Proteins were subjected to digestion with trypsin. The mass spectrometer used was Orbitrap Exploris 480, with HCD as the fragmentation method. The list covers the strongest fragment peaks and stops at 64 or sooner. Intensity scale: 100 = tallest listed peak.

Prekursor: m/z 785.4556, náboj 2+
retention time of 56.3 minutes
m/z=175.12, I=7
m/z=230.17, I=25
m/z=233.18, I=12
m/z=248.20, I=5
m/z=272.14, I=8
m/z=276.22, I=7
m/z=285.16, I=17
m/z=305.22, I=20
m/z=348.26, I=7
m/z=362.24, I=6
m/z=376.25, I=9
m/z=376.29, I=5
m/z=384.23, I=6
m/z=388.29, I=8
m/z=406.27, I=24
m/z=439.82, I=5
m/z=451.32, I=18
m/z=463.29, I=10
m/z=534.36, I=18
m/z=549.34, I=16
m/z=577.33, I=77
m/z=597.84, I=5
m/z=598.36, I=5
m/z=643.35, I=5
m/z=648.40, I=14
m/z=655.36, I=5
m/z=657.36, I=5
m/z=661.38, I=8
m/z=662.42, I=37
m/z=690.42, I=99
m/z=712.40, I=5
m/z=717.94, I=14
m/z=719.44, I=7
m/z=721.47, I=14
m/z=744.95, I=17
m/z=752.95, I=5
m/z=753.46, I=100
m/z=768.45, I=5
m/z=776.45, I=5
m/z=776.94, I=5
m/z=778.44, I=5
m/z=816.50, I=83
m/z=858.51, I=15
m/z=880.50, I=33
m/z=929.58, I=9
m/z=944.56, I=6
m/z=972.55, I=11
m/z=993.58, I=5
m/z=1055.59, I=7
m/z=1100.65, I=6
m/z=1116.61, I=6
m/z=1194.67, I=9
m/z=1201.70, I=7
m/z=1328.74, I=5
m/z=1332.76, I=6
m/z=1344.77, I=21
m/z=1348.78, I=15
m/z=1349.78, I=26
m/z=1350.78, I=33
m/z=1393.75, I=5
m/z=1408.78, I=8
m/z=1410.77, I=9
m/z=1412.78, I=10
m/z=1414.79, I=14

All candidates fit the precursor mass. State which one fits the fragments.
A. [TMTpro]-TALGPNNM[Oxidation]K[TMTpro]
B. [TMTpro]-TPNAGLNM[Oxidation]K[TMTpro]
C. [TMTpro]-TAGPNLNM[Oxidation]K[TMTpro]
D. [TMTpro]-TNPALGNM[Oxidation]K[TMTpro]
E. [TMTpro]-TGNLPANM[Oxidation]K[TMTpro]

Choice E, [TMTpro]-TGNLPANM[Oxidation]K[TMTpro].

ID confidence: secure, 99%
Annotation:
285.16: int(GNL)
305.22: intact tag
406.27: b1
451.32: y1
463.29: b2
534.36: y2-CH4SO
549.34: a3
577.33: b3
598.36: y2
648.40: y3-CH4SO
662.42: a4
690.42: b4
712.40: y3
719.44: y4-CH4SO
753.46: p-CH4SO++
776.45: p-H2O++
776.94: p-NH3++
816.50: y5-CH4SO
858.51: b6
880.50: y5
929.58: y6-CH4SO
944.56: a7
972.55: b7
993.58: y6
1055.59: b8-CH4SO
1100.65: y8-CH4SO